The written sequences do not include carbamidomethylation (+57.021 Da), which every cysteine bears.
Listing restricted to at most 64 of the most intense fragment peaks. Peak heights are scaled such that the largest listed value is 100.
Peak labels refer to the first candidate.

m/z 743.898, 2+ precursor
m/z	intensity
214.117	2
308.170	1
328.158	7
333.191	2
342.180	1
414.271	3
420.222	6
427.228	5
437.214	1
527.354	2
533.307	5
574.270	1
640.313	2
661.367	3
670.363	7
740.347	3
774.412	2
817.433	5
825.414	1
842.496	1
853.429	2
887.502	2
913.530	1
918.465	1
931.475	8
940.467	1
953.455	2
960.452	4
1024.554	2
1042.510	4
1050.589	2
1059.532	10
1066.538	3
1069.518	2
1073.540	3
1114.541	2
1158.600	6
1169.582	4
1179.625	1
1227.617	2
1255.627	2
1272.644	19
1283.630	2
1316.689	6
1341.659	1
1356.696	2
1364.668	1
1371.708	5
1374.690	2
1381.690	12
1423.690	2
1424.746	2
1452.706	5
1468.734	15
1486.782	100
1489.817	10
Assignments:
y4+	414.271
y5+ +L	527.354
y8+ +SID	842.496
y9+ +A	913.530
y10+ +H	1050.589
y11+ +E	1179.625
y12+ +H	1316.689
b3+ +GIH	308.170
b4+ +E	437.214
b5+ +H	574.270
b9+	960.452
b10+ +L	1073.540
b12+ +PG	1227.617
Matches:
1. GIHEHASIDLPGIK (90%)
Chemical formula: C66H107N19O20; Taxon: Mus musculus; Neutral mass: 1485.781 Da; Stretches of unproven order: G1-I2, S7-D9, P11-G12, I13-K14

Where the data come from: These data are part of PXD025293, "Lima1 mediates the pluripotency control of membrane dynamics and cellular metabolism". The sample was sourced from Mus musculus. Digestion protease: trypsin. Analysis was carried out on timsTOF Pro. Multiply charged fragments may be listed at their singly charged m/z, since the data were charge-deconvoluted.